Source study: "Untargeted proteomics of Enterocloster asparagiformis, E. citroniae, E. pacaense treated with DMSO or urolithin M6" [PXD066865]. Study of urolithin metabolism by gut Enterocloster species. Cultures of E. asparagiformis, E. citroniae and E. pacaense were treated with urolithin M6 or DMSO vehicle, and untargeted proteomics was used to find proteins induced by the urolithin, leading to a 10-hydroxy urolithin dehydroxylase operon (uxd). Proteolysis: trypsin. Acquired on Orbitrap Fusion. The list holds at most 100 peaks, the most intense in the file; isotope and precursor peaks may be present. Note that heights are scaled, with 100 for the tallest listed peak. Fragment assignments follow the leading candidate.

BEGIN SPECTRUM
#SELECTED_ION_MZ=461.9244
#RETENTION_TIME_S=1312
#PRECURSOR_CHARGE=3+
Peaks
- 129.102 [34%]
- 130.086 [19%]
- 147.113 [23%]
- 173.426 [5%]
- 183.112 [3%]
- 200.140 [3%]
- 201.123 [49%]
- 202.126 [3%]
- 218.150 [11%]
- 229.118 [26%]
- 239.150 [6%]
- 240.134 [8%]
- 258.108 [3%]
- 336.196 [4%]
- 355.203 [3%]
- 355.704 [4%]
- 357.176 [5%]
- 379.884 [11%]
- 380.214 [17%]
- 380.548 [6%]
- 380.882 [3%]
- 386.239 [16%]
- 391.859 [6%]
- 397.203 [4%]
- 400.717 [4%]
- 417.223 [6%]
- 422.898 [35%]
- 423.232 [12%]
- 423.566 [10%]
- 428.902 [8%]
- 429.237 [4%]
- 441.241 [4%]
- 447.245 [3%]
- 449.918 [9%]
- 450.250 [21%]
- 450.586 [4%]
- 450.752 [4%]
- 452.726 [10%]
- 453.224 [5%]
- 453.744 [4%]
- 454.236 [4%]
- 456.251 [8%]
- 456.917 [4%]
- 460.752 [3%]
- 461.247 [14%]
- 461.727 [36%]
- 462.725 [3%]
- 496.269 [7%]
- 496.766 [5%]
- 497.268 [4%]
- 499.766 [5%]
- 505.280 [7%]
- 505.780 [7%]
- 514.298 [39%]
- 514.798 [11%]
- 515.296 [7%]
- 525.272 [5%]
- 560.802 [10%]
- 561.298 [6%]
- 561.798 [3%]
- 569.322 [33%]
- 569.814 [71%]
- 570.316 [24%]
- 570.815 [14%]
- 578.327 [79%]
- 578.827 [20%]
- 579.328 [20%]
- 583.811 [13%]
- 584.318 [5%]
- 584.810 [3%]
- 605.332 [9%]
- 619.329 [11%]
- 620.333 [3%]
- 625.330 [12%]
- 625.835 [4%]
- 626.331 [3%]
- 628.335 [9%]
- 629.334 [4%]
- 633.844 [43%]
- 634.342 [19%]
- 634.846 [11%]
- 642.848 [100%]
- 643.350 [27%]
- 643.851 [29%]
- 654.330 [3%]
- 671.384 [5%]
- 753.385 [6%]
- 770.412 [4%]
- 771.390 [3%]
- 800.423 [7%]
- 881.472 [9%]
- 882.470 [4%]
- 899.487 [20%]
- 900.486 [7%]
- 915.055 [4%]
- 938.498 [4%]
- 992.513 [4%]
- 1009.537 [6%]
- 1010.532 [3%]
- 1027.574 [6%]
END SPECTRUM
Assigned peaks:
147.11 → y1 +K
218.15 → y2 +A
386.24 → y4 +PA
671.38 → y6 +RE
336.20 → y6++
800.42 → y7 +E
400.72 → y7++
899.49 → y8 +V
450.25 → y8++
514.30 → y9++ +K
578.33 → y10++ +Q
642.85 → y11++ +E
428.90 → y11+++
229.12 → b2 +VE
357.18 → b3 +Q
499.77 → b8++
583.81 → b10++ +PA
619.33 → b11++ +A
129.10 → y1-H2O
130.09 → y1-NH3
200.14 → y2-H2O
441.24 → y8-H2O++
569.32 → y10-H2O++
569.81 → y10-NH3++
633.84 → y11-H2O++
201.12 → a2
456.25 → p-NH3+++
240.13 → PAA internal
258.11 → EQ internal
202.13 → a2 M+1
429.24 → y11+++ M+1
450.75 → y8++ M+1
514.80 → y9++ M+1
515.30 → y9++ M+2
570.32 → y10-NH3++ M+1
570.82 → y10-NH3++ M+2
578.83 → y10++ M+1
579.33 → y10++ M+2
584.32 → b10++ M+1
634.34 → y11-H2O++ M+1
634.85 → y11-H2O++ M+2
643.35 → y11++ M+1
643.85 → y11++ M+2
900.49 → y8 M+1
Possible sequences:
* VEQKVEREPAAK (prob. 0.99)
Modifications: none; Formula: C59H102N18O20; Calculated monoisotopic mass: 1382.7518 Da; Explained intensity: 69%; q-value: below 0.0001; Neutral mass: 1382.751 Da; Stretches of unproven order: R7-E8, P9-A10